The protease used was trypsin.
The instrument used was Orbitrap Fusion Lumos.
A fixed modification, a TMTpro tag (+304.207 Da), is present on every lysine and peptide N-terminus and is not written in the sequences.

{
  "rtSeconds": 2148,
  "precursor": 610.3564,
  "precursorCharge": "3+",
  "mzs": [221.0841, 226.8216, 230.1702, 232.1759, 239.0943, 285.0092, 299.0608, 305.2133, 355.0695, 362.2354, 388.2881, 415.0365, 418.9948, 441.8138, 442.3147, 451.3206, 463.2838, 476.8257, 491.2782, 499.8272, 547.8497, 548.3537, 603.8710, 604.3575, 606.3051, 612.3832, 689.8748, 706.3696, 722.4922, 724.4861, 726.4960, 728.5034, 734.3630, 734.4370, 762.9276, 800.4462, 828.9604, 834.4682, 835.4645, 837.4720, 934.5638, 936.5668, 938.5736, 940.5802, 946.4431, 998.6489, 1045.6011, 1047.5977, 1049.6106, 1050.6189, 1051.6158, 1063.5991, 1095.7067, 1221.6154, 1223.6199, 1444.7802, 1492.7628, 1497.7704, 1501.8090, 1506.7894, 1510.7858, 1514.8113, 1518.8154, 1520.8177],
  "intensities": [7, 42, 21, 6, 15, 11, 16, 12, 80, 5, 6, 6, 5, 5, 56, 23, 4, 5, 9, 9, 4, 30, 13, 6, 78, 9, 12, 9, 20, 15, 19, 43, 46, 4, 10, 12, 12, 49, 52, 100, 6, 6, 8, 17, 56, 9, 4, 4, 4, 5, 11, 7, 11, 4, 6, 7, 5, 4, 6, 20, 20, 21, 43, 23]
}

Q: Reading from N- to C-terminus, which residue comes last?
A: Lysine [K].

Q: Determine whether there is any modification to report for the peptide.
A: Yes, it has deamidation on N6.

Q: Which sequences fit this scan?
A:
* GEDQPN(deam)KK [almost certain]

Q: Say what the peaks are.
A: {"b3": 606.3051, "y2^2+": 442.3147, "b6": 946.4431, "b4": 734.3630, "y4^2+": 548.3537, "y1": 451.3206, "y5-NH3^2+": 603.8710, "intact tag": 305.2133, "b7^2+": 689.8748, "y4": 1095.7067, "b2": 491.2782, "y3": 998.6489, "y5^2+": 612.3832, "y3^2+": 499.8272, "a4": 706.3696, "precursor-H2O^3+": 604.3575, "b1": 362.2354, "a2": 463.2838}

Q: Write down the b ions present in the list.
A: b1, b2, b3, b4, b6 and b7.

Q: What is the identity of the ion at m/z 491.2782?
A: m/z 491.2782: b2, the first 2 residues (GE), charge 1+.

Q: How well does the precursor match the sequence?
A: The computed m/z is 610.3577; the error is therefore -2.1 ppm.